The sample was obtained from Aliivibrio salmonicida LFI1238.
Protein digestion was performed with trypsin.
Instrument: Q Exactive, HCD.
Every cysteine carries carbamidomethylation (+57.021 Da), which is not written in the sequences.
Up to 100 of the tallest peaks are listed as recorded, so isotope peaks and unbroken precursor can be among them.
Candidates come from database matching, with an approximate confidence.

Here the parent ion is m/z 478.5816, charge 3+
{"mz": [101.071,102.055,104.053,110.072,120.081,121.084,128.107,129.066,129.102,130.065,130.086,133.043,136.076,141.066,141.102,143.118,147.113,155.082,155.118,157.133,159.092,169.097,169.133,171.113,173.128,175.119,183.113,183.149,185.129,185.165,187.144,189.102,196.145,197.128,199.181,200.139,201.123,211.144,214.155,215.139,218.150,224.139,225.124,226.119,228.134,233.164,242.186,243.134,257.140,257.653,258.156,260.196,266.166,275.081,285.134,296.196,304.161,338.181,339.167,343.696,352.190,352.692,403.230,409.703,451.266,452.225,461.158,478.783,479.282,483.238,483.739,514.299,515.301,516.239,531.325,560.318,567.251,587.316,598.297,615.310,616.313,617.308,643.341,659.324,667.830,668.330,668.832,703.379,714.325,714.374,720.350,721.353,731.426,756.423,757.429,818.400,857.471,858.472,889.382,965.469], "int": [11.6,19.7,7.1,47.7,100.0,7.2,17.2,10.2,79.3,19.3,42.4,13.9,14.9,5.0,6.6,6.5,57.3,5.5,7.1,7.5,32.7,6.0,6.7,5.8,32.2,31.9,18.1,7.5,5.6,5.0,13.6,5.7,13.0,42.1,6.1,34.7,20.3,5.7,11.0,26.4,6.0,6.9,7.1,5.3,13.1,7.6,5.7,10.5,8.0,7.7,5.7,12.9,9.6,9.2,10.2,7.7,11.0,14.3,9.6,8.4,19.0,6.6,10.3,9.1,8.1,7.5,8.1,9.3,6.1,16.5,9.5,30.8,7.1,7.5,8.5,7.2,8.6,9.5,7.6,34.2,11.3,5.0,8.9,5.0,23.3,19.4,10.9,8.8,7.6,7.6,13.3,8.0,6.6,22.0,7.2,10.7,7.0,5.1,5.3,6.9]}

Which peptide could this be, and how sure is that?
* QLNIFDGDKVER | 90%

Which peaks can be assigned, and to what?
101.07: a(1)+ | 102.06: imm. E | 120.08: imm. F | 121.08: imm. F isotope | 175.12: y(1)+ | 214.16: a(2)+ | 224.14: b(2)-H2O+ | 225.12: b(2)-NH3+ | 257.65: y(4)-NH3++ | 266.17: y(4)++ | 304.16: y(2)+ | 338.18: b(3)-H2O+ | 339.17: b(3)-NH3+ | 352.19: y(6)++ | 352.69: y(6)++ isotope | 403.23: y(3)+ | 409.70: y(7)++ | 451.27: b(4)-H2O+ | 483.24: y(8)++ | 483.74: y(8)++ isotope | 514.30: y(4)-NH3+ | 515.30: y(4)-NH3+ isotope | 531.33: y(4)+ | 703.38: y(6)+ | 818.40: y(7)+ | 965.47: y(8)+

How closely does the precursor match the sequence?
The mass error is -5.6 ppm, as the calculated m/z is 478.5843.

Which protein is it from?
DNA-directed RNA polymerase subunit beta' (rpoC, B6ENR2), residues 1195 to 1206.

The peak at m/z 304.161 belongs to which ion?
m/z 304.161 is identified as y(2)+, representing the last 2 residues (ER), charge 1+.

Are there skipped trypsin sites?
1, namely after K9.